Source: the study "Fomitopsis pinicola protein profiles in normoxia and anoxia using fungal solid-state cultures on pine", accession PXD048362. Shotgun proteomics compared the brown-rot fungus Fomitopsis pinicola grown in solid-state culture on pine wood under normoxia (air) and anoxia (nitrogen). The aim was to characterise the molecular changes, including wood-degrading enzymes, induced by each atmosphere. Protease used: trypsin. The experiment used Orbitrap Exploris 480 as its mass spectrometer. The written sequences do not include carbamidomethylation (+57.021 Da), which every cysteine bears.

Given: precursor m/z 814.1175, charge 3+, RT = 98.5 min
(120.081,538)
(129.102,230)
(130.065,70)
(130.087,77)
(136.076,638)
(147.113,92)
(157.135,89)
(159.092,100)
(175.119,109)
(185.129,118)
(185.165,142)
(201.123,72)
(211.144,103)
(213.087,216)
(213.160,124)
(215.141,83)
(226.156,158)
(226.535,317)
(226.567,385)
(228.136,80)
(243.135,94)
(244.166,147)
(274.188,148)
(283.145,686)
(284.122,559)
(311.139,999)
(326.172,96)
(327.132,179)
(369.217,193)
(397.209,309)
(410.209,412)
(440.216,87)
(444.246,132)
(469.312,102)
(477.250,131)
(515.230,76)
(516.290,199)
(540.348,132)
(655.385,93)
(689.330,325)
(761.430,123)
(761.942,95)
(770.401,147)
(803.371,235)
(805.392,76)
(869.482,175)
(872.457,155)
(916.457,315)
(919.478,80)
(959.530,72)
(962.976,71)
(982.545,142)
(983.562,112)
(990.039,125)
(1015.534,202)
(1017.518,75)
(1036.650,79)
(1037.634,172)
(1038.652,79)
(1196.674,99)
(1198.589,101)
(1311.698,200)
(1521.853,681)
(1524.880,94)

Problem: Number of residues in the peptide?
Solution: The peptide has 22 residues.

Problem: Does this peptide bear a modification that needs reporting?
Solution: No modification to report.

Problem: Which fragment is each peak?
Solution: 147.113: y1 | 244.166: y2 | 469.312: y4 | 540.348: y5 | 655.385: y6 | 770.401: y7 | 869.482: y8 | 982.545: y9 | 1196.674: y11 | 1311.698: y12 | 1521.853: y14 | 761.430: y14 2+ | 959.530: y18 2+ | 311.139: b2 | 410.209: b3 | 919.478: b8 | 129.102: y1-H2O | 130.087: y1-NH3 | 226.156: y2-H2O | 283.145: a2 | 157.135: int(AL-CO) | 185.129: int(AL) | 185.165: int(VL-CO) | 211.144: int(LP) | 213.087: int(PD) | 213.160: int(VL) | 215.141: int(TL) | 284.122: int(PDA) | 326.172: int(LPD) | 397.209: int(LPDA) | 120.081: Imm-F | 136.076: Imm-Y

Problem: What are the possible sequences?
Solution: {"YFVLPDALPLDTLLVDDAPKPK": 0.99}

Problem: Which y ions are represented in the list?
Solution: y1, y2, y4, y5, y6, y7, y8, y9, y11, y12, y14 and y18.

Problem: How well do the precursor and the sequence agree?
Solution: The m/z calculates to 814.1173, so the error is +0.2 ppm.